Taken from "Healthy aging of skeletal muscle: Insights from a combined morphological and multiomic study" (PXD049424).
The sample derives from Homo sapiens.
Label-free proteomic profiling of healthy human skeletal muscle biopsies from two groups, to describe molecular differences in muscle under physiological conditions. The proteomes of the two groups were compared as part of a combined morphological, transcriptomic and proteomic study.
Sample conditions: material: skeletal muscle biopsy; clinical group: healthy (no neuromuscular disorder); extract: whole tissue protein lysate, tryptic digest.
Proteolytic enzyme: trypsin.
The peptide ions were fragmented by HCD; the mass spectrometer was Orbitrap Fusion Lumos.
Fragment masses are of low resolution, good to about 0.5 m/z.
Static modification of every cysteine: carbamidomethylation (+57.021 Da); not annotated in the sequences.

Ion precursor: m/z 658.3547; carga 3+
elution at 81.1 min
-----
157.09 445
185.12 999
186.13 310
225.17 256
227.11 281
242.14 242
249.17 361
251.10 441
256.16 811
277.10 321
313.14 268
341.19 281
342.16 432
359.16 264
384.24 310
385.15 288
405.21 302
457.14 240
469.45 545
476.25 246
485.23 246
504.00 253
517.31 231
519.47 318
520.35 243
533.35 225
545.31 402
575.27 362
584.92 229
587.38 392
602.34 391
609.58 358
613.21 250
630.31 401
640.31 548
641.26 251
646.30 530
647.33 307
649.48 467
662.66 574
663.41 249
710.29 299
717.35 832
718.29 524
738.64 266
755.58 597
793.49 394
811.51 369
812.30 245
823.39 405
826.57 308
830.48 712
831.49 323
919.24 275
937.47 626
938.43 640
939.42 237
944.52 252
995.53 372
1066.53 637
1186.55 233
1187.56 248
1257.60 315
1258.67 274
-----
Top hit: IAALQAFADQ(deam)LIAAGHYAK
Confidence in the match: 55%
Not ruled out: IAALQ(deam)AFADQLIAAGHYAK (prob. 20%)
The site of the modification is ambiguous.
Measured neutral mass: 1972.042 Da
Fragment ions for the leading candidate: 157.09 -> a2, 185.12 -> b2, 256.16 -> b3, 359.16 -> y7 2+, 469.45 -> y13 3+, 575.27 -> y5, 630.31 -> y12 2+, 646.30 -> y6, 717.35 -> y7, 830.48 -> y8, 831.49 -> y8 isotope, 1187.56 -> y11